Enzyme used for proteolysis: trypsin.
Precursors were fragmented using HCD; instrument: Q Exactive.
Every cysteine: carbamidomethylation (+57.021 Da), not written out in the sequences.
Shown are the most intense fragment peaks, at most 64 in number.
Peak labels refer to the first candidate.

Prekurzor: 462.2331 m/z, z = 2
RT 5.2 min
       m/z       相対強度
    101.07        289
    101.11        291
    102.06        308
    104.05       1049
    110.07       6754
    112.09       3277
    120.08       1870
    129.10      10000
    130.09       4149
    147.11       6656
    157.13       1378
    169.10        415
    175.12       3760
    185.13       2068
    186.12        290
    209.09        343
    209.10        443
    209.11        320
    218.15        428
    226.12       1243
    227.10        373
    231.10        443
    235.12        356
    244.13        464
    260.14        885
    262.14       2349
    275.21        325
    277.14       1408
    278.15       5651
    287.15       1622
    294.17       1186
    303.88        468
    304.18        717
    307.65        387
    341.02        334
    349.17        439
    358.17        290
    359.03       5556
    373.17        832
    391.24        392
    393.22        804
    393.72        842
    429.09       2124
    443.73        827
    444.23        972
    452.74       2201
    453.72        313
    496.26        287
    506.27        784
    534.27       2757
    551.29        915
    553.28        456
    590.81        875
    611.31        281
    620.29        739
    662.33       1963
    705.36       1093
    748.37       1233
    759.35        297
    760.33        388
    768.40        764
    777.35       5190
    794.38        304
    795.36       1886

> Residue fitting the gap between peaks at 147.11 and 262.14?
The spacing of 115.03 matches aspartate (D), whose residue mass is 115.03.

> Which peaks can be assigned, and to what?
- y1-H2O, 129.10
- y1, 147.11
- b6, 777.35
- y1-NH3, 130.09
- Imm-R-NH3, 112.09
- b4, 534.27
- y2, 262.14
- b5, 662.33
- Imm-F, 120.08
- b2-NH3, 287.15
- y3-NH3, 373.17
- a4, 506.27
- y5, 620.29
- b2, 304.18
- y2-H2O, 244.13
- b6-NH3, 760.33
- p-NH3(2+), 453.72
- Imm-E, 102.06
- Imm-K, 101.11
- Imm-Q, 101.07

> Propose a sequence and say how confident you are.
  FRTEQDK (0.90)

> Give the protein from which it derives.
Filamin-A-interacting protein 1 (FILIP1, Q7Z7B0), residues 667 to 673.

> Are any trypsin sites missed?
1 skipped, after R2.

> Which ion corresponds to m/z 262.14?
The ion y2 accounts for m/z 262.14: the last 2 residues (DK), charge 1+.